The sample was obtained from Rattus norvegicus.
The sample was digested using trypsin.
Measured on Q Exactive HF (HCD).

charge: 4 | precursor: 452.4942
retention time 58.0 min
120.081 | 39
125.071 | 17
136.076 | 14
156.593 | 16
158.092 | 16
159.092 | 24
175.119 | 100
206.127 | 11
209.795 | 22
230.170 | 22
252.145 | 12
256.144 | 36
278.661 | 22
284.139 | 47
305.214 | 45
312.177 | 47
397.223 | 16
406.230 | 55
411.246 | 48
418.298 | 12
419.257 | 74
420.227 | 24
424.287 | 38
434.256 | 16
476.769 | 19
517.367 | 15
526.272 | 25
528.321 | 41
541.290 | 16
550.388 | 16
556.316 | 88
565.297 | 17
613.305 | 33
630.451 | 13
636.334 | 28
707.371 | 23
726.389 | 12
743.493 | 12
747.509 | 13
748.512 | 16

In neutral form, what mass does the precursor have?
It is 1805.948 Da, since (m/z − 1.00728) × 4 gives that value.

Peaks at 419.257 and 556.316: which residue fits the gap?
Subtraction gives 137.059, which matches the residue mass of histidine (H) (137.059).

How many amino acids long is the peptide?
Residue count: 12.

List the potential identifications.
{"[+304.2071]-NHPWLELSDVHR": "firm"}

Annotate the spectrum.
156.593 y2++; 158.092 y1-NH3+; 159.092 W immonium; 175.119 y1+; 206.127 y3++; 256.144 internal PW-CO; 278.661 b2++; 284.139 internal PW; 305.214 tag ion; 312.177 y2+; 397.223 internal PWL; 411.246 y3+; 419.257 b1+; 420.227 b4++; 476.769 b5++; 526.272 y4+; 528.321 a2+; 541.290 b6++; 556.316 b2+; 613.305 y5+; 726.389 y6+

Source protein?
DNA polymerase delta interacting protein 2 (Poldip2, A0A8I6A984), residues 253 to 264.

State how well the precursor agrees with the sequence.
That is an error of -1.1 ppm, since the calculated m/z is 452.4947.

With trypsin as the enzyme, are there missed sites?
None.